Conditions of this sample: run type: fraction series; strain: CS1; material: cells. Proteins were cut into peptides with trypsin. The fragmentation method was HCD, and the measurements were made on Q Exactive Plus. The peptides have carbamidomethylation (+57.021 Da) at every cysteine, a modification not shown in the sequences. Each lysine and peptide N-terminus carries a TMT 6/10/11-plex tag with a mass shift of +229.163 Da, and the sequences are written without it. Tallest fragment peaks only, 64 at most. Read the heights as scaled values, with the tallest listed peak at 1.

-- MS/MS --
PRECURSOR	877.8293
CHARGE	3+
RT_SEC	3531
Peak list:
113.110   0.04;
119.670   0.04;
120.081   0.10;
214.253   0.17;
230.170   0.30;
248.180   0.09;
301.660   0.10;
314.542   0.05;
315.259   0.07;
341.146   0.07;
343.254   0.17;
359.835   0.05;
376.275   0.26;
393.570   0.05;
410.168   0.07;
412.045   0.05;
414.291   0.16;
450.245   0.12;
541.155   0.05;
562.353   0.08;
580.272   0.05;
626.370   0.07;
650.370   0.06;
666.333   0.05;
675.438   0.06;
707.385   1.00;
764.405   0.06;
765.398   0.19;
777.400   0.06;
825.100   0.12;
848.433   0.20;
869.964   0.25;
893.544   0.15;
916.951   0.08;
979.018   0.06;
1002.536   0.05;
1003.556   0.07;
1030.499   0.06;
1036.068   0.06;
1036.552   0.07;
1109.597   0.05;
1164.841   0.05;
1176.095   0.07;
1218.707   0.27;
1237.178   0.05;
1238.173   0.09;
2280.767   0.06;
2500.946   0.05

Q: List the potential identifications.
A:
* IAPDEGKEDPLDFALWK	99%

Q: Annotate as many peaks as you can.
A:
120.081  Imm-F
230.170  whole tag
315.259  a1
343.254  b1
376.275  y1
414.291  b2
562.353  y2
626.370  b4
675.438  y3
707.385  b9^2
869.964  b12^2
893.544  y5
979.018  b14^2
1003.556  y13^2
1109.597  y15^2
1218.707  y8

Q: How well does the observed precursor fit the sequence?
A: Computed m/z 877.8261, giving +3.7 ppm error.

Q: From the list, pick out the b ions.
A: b1, b2, b4, b9, b12 and b14.

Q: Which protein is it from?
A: Cysteine--tRNA ligase (cysS, A0ABX6NER0), residues 168 to 184.

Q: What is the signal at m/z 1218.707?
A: mz=1218.707; ion=y8; description=the last 8 residues (PLDFALWK), charge 1+